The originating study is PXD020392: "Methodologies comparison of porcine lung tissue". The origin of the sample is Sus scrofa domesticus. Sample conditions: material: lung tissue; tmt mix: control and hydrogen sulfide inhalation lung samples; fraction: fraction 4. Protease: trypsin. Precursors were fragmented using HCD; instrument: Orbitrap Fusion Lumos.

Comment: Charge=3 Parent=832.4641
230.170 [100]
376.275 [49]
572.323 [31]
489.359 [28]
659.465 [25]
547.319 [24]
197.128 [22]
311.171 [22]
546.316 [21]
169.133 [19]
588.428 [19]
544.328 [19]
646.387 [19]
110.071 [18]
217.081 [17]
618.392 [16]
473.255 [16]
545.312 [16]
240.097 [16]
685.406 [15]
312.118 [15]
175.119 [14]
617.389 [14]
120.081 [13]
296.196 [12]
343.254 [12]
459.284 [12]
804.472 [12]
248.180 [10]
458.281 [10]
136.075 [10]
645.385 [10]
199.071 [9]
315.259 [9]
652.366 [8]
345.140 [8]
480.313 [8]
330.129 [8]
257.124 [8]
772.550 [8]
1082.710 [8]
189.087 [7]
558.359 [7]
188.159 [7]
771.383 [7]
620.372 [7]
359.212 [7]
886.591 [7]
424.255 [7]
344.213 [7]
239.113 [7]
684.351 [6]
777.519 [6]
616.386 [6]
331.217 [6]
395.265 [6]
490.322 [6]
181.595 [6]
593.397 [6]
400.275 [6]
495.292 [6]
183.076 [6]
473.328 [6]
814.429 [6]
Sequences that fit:
1. [+42.0106]-ASEQQPVVVTC[+57.0215]TAPVNIAVIK[+229.1629], good
Modified residues: acetylation on the N-terminus, carbamidomethylation on C11 and a TMT 6/10/11-plex tag on K21
Molecular formula: C107[13C]4H188N27[15N]O34S
Calculated monoisotopic mass: 2494.3668 Da
Bond coverage: 8 of 20
Matched peaks: 376.275 -> y1 +K[+229.1629], 489.359 -> y2 +I, 588.428 -> y3 +V, 659.465 -> y4 +A, 772.550 -> y5 +I, 886.591 -> y6 +N, 1082.710 -> y8 +PV, 330.129 -> b3 +[+42.0106]-ASE, 183.076 -> b2-18, 312.118 -> b3-18, 230.170 -> intact tag